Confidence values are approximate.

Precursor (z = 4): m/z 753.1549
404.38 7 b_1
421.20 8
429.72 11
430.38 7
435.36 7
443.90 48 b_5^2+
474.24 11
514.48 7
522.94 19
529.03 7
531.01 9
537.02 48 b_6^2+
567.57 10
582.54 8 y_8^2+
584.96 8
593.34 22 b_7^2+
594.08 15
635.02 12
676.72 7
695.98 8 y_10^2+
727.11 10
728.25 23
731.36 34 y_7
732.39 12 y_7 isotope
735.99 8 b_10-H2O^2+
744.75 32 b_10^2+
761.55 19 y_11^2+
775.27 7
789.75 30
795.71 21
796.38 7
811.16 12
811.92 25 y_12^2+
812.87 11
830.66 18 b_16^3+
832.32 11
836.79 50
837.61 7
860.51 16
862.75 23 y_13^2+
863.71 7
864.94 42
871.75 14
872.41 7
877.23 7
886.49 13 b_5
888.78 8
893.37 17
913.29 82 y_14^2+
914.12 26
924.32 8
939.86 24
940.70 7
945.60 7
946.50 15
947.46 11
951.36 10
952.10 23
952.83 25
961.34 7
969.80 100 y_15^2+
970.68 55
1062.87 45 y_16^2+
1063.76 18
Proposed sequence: [+304.2071]-VC[+57.0215]ANHWITTTMNLK[+304.2071]PLSGSDR
Posterior probability: 99%
Could also be: none in contention
PTMs: a TMTpro tag on the N-terminus, carbamidomethylation on C2 and a TMTpro tag on K14; Calculated mass: 3008.5821 Da; Mass error: +2.8 ppm; Intensity explained: 45%; Backbone bonds with an ion: 11 of 20; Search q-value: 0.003; Order taken from the database: C2-H5, N12-L13, P15-L16, S17-R21

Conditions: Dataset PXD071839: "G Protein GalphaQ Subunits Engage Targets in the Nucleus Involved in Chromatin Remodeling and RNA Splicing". The sample analysed here came from Homo sapiens. Sample conditions: strain: HEK293A; material: cells; extract: streptavidin pulldown of biotinylated proteins; multiplexed conditions: Galphaq(Q209L)-TurboID, Galphaq(wild type)-TurboID, TurboID-CaaX control. Cleavage enzyme: trypsin. Fragment spectra were generated by CID and measured on Orbitrap Fusion. The fragment scans are low resolution (about ±0.5 m/z).